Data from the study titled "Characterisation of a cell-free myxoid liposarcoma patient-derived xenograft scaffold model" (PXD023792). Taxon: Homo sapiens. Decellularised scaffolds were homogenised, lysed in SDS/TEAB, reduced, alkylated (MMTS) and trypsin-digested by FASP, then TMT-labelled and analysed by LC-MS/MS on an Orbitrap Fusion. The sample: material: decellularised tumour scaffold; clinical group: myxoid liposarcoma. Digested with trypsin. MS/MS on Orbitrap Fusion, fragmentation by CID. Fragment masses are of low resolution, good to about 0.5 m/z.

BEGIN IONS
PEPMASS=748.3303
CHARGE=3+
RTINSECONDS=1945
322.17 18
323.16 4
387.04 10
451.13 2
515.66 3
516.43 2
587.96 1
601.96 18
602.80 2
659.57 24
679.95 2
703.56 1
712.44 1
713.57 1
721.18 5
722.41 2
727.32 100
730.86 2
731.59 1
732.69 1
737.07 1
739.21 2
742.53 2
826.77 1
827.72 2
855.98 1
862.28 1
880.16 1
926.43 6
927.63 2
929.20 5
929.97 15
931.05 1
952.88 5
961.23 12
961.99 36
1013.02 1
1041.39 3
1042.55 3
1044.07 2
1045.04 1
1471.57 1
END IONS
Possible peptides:
1) [+229.1629]-AAREDEEGDDSTM[+15.9949]GPDFR, high
Mods: a TMT 6/10/11-plex tag on the N-terminus and oxidation on M13
Elemental formula: C87[13C]4H140N25[15N]O38S
Intensity explained: 66%
Bond coverage: 5 of 17
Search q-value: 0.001
Source protein: Collagen alpha-3(V) chain (COL5A3, P25940)
Precursor neutral mass: 2241.969 Da
Annotated peaks:
322.17  y2
387.04  b5²⁺
515.66  b7²⁺
601.96  b9²⁺
659.57  b10²⁺
721.18  y6-NH3
727.32  y13-H2O²⁺
926.43  y8
927.63  y8 iso1
961.23  b16²⁺
1041.39  y9
1471.57  y13